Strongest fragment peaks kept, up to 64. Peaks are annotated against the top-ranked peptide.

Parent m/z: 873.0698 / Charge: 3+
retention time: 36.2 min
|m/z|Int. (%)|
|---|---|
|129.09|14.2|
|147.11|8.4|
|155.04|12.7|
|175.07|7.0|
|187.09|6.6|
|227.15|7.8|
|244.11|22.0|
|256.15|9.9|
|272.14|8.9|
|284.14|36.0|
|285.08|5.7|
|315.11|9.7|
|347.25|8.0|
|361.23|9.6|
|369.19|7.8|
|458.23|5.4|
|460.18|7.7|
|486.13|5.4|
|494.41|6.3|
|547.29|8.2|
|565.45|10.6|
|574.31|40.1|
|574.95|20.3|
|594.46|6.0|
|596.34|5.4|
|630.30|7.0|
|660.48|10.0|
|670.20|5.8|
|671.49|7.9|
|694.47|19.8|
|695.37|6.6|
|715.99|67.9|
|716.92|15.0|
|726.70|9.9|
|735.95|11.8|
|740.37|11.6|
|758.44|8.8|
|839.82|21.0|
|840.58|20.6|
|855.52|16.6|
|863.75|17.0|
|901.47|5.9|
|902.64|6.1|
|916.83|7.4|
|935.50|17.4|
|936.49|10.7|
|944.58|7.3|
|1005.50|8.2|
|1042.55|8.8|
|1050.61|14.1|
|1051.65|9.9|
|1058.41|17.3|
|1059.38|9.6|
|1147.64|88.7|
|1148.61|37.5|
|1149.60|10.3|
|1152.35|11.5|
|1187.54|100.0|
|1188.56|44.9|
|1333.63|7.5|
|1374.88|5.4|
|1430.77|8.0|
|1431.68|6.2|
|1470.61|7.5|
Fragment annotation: y1-18 129.09 | y1 147.11 | b2-17 227.15 | b2 244.11 | b3 315.11 | y3 347.25 | y4 460.18 | b9^2 494.41 | y5 547.29 | y11^2 574.31 | b11^2 594.46 | y6 660.48 | b13^2 671.49 | y14^2 715.99 | b14^2 735.95 | y9 935.50 | y9 isotope 936.49 | y10 1050.61 | y10 isotope 1051.65 | b10 1058.41 | b10 isotope 1059.38 | y11 1147.64 | y11 isotope 1148.61 | y22^2 1152.35 | b11 or y23^2 1187.54 | y13 1333.63 | y14 1430.77 | y14 isotope 1431.68 | b14 1470.61
Call: DQANEGRESAEPGEPDSSTLSLAEK (0.99)
Modifications: none; Formula: C105H169N31O47; Matched intensity: 58%; Protein's organism: Mus musculus; Measured neutral mass: 2616.188 Da

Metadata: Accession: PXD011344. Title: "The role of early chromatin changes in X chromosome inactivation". Sample organism: Mus musculus. Conditions of this sample: strain: TX1072 female embryonic stem cell line or derived clone; material: embryonic stem cell nuclear extract; extract: anti-FLAG immunoprecipitation, on-bead digest. The protein sample was treated with trypsin for digestion. Fragmentation was carried out by HCD, with Orbitrap Fusion as the instrument. Low-resolution MS/MS; allow 0.5 m/z on fragment masses.